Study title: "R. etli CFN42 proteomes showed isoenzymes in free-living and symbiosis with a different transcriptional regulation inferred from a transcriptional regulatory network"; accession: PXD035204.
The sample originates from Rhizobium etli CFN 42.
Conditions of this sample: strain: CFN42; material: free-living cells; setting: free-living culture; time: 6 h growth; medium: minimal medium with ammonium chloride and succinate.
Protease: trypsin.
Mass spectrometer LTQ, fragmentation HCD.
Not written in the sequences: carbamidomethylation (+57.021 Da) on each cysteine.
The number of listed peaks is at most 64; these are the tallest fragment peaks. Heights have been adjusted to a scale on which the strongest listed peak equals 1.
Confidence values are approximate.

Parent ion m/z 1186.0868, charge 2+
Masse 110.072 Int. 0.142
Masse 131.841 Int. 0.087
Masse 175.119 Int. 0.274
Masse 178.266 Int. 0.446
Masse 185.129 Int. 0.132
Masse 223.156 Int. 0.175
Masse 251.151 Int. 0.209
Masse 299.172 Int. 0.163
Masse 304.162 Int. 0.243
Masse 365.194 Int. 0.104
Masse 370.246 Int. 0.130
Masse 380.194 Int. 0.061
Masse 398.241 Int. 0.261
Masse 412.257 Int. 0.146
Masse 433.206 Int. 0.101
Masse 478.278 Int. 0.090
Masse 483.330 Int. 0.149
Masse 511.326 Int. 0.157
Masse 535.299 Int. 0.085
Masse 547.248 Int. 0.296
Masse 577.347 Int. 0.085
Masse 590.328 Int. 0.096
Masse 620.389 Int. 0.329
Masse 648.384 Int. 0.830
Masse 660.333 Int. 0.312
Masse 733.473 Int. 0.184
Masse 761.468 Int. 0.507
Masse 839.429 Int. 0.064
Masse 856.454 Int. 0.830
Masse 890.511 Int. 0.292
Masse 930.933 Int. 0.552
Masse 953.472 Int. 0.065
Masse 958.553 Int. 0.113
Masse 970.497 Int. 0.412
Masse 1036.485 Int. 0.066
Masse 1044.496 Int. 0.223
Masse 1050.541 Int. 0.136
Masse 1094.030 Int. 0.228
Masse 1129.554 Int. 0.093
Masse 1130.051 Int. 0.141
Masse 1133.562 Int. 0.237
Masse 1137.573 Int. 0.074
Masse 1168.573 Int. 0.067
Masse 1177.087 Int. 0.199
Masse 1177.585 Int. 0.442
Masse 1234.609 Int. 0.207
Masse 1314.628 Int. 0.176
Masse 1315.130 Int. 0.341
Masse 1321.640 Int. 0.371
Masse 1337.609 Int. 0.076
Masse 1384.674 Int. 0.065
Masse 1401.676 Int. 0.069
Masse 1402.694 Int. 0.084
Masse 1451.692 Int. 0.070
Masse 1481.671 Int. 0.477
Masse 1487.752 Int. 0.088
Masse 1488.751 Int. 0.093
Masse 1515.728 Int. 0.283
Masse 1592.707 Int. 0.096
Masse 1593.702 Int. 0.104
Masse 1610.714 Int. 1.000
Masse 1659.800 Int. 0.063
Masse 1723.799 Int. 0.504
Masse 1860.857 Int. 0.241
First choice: IAVGGIHIECSTYNPVLNEER
ID confidence: very strong, 99%
Modified residues: only the fixed ones | Theoretical neutral mass: 2370.1638 Da | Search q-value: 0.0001 | Protein's organism: Rhizobium etli | Measured neutral mass: 2370.159 Da | Order not shown by the fragments: P15-V16
Fragment matches: 1610.714 is y13; 648.384 is b7; 856.454 is y7; 930.933 is y15^2; 761.468 is b8; 1723.799 is y14; 1481.671 is y12; 1177.585 is precursor-NH3^2; 970.497 is y8; 1321.640 is y11; 620.389 is a7; 660.333 is y5; 547.248 is y4; 890.511 is b9; 1515.728 is b14; 175.119 is y1; 398.241 is b5; 304.162 is y2; 1860.857 is y15; 1133.562 is y9; 1094.030 is y19^2; 1044.496 is y18^2; 251.151 is internal-IH; 1234.609 is y10; 1177.087 is precursor-H2O^2; 733.473 is a8; 223.156 is internal-IH-CO; 511.326 is b6; 483.330 is a6; 110.072 is immonium H; 1130.051 is y20^2+i; 1050.541 is b10; 185.129 is b2; 370.246 is a5; 365.194 is internal-GGIH; 1593.702 is y13-NH3; 433.206 is y3; 1592.707 is y13-H2O; 1129.554 is y20^2; 1137.573 is b11; 1401.676 is b13; 953.472 is y8-NH3; 839.429 is y7-NH3; 380.194 is internal-HIE